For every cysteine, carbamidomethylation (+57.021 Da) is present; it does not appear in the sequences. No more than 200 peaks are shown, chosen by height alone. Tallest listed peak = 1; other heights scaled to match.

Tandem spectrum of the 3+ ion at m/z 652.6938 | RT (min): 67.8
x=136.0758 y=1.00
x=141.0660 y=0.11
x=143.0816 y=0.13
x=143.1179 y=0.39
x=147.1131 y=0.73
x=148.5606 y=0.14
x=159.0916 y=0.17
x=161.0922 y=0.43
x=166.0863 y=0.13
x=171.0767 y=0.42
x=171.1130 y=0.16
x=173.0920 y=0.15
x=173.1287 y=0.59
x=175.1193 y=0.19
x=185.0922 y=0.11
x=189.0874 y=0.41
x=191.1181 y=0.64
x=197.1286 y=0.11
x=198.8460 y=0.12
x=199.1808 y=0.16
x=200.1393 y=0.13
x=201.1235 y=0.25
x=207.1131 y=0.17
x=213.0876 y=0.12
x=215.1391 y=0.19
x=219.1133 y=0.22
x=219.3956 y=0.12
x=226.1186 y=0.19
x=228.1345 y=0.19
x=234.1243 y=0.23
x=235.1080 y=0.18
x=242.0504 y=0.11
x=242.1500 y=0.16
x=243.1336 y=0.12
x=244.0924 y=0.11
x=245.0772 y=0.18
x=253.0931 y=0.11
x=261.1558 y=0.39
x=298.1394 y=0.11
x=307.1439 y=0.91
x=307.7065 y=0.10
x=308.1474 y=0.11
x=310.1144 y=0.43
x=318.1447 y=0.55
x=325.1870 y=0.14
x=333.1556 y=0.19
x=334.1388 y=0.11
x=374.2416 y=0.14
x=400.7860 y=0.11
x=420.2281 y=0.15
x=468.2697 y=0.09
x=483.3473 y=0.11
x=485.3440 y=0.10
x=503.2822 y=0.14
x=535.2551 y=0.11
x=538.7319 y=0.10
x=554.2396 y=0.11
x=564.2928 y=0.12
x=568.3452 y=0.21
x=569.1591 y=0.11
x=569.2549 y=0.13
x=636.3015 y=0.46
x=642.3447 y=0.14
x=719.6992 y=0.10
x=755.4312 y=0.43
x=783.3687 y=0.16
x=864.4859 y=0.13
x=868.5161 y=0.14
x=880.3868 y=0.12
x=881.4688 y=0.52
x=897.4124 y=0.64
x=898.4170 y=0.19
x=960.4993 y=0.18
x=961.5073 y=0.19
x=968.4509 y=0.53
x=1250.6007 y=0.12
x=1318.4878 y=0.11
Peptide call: LKDEVGILQTENIELNK (probable, 90%)
Modified residues: none | Molecular formula: C85H146N22O30 | Error: +1.0 ppm | Intensity explained: 14% | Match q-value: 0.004 | Precursor neutral mass: 1955.060 Da | Residues the ladder does not order: L1-G6, T10-I13
What each peak is:
y1 +K 147.11
y2 +N 261.16
y3 +L 374.24
y4 +E 503.28
y8 960.50
b6 642.34
b7 +I 755.43
b8 +L 868.52
y8 isotope 961.51

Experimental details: Protease for the digest: trypsin. The mass spectrometer was Q Exactive.